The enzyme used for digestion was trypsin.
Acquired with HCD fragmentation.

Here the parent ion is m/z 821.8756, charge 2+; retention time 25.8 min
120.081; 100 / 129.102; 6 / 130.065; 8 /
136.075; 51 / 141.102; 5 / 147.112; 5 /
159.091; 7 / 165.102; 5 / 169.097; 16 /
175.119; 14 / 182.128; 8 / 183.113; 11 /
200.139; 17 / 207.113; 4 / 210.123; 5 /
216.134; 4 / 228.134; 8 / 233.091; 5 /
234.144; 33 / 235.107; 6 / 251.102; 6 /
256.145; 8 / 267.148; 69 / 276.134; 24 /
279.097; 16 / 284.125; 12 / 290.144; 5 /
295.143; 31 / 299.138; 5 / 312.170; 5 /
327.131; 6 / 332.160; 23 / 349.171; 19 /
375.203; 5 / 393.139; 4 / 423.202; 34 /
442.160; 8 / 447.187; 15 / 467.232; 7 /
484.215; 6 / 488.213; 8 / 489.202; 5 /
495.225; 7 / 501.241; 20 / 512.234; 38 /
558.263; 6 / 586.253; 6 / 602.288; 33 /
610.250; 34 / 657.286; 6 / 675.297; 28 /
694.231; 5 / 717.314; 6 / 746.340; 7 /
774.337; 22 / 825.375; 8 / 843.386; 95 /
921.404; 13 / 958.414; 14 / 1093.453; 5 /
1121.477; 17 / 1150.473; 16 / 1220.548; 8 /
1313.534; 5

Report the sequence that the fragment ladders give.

Precursor m/z 821.8756, charge 2+, neutral mass 1641.737 Da.

y ladder from the C-terminus, baseline water + proton = 19.018:
y1 147.112: +128.094 = K
y2 234.144: +87.032 = S
y3 349.171: +115.027 = D
y4 512.234: +163.063 = Y
y5 675.297: +163.063 = Y
y6 746.340: +71.043 = A
y7 843.386: +97.046 = P
y8 958.414: +115.028 = D
y9 1121.477: +163.063 = Y
y10 1220.548: +99.071 = V
Gap from the last y ion to MH+: 422.20 = a gap (residues unknown)

From a start of one proton (1.007), the b ions read from the N-terminal end:
b2 295.143: +294.136 = tentatively F + F
b3 423.202: +128.059 = Q

The steps fix <294.136>QVYDPAYYDSK, where a mass stands for residues that they leave open.

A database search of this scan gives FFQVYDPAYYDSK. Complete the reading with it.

FF weighs 294.137, for the gap of 294.136.
The whole peptide comes to 1641.735 Da, against 1641.737 measured.

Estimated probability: 99%
Marked peaks:
147.112	y1+
234.144	y2+
349.171	y3+
512.234	y4+
675.297	y5+
746.340	y6+
843.386	y7+
958.414	y8+
1121.477	y9+
1220.548	y10+
295.143	b2+
423.202	b3+
129.102	y1-H2O+
216.134	y2-H2O+
657.286	y5-H2O+
825.375	y7-H2O+
267.148	a2+
141.102	internal PA-CO
169.097	internal PA
200.139	internal QV-CO
207.113	internal AY-CO
228.134	internal QV
235.107	internal AY
251.102	internal YD-CO
276.134	internal FQ
279.097	internal YD
284.125	internal DPA
299.138	internal YY-CO
327.131	internal YY
332.160	internal PAY
375.203	internal FQV
442.160	internal YYD
447.187	internal YDPA
495.225	internal PAYY
610.250	internal PAYYD
120.081	immonium F
136.075	immonium Y